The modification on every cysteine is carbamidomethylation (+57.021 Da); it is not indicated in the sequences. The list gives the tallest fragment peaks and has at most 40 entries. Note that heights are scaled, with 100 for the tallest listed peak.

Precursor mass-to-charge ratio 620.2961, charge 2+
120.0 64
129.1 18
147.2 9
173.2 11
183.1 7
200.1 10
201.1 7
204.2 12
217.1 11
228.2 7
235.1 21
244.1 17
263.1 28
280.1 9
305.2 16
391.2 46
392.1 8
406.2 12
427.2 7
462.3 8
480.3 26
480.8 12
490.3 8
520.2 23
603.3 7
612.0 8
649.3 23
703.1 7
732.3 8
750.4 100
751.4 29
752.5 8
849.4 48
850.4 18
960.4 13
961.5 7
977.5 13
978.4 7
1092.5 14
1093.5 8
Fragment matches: 147.2 = y1 +K | 204.2 = y2 +G | 305.2 = y3 +T | 406.2 = y4 +T | 520.2 = y5 +N | 649.3 = y6 +E | 750.4 = y7 +T | 849.4 = y8 +V | 977.5 = y9 +Q | 1092.5 = y10 +D | 263.1 = b2 +FD | 391.2 = b3 +Q | 490.3 = b4 +V | 1093.5 = b10 | 129.1 = y1-H2O | 732.3 = y7-H2O | 960.4 = y9-NH3 | 480.3 = y9-H2O++ | 235.1 = a2 | 462.3 = a4 | 392.1 = b3 isotope | 751.4 = y7 isotope | 850.4 = y8 isotope | 961.5 = y9-NH3 isotope | 978.4 = y9 isotope
Peptide: FDQVTENTTGK (confidence 0.99)
Modified residues: none; Elemental formula: C52H82N14O21; Intensity explained: 73%; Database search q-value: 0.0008; Residues the ladder does not order: none

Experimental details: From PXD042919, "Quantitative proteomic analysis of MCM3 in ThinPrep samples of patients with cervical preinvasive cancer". The sample analysed here came from Homo sapiens. The sample: material: cervical cytology cells (ThinPrep liquid-based sample); method: Orbitrap Fusion Lumos, DDA. Peptides were generated by digestion with trypsin. The fragment scans are low resolution (about ±0.5 m/z).